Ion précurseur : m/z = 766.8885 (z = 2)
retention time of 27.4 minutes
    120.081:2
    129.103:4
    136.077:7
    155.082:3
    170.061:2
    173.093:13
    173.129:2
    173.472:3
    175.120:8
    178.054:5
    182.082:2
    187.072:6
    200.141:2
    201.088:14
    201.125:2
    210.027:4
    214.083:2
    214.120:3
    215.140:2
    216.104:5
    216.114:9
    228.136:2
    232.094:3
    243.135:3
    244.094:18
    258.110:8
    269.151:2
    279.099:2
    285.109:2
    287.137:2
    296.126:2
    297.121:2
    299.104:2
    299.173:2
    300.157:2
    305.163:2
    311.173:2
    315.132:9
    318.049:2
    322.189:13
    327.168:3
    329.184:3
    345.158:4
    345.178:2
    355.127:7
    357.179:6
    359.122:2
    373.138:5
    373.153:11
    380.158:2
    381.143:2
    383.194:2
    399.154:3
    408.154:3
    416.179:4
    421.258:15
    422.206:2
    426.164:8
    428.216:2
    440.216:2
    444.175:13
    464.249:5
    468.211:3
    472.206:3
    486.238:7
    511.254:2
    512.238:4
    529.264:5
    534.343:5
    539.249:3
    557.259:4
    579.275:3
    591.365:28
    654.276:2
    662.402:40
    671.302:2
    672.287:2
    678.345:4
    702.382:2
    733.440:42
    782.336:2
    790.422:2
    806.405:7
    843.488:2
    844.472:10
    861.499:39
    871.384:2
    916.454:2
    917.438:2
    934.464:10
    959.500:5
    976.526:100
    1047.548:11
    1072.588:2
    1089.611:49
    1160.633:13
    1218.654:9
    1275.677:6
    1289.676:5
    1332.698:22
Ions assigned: 175.12 [y1 +R], 322.19 [y2 +F], 421.26 [y3 +V], 534.34 [y4 +L], 591.37 [y5 +G], 662.40 [y6 +A], 733.44 [y7 +A], 861.50 [y8 +Q], 976.53 [y9 +D], 1089.61 [y10 +I], 1218.65 [y11 +E], 1275.68 [y12 +G], 1332.70 [y13 +G], 201.09 [b2 +AE], 258.11 [b3 +G], 315.13 [b4 +G], 444.18 [b5 +E], 557.26 [b6 +I], 672.29 [b7 +D], 871.38 [b9 +QA], 305.16 [y2-NH3], 844.47 [y8-NH3], 959.50 [y9-NH3], 1072.59 [y10-NH3], 297.12 [b4-H2O], 426.16 [b5-H2O], 539.25 [b6-H2O], 654.28 [b7-H2O], 782.34 [b8-H2O], 173.09 [a2], 287.14 [a4], 416.18 [a5], 529.26 [a6], 187.07 [internal EG], 215.14 [internal EI-CO], 243.14 [internal EI], 244.09 [internal DQ], 300.16 [internal GEI], 357.18 [internal IDQ], 373.14 [internal EGGE], 428.22 [internal IDQA], 120.08 [F immonium]
Hits:
#1 AEGGEIDQAAGLVFR, probability 99%
PTMs: none | Calculated mass: 1531.7631 Da | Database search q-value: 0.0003 | Observed mass: 1531.762 Da

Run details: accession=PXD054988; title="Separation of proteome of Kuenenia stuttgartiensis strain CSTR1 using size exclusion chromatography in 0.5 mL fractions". Sample species: Candidatus Kuenenia stuttgartensis. Experimental condition: run type: fraction series; strain: CSTR1; material: cell extract; extract: size exclusion fraction F3 (0.5 mL); fraction: F3. Enzyme used for proteolysis: trypsin. Acquired on Orbitrap Fusion with HCD.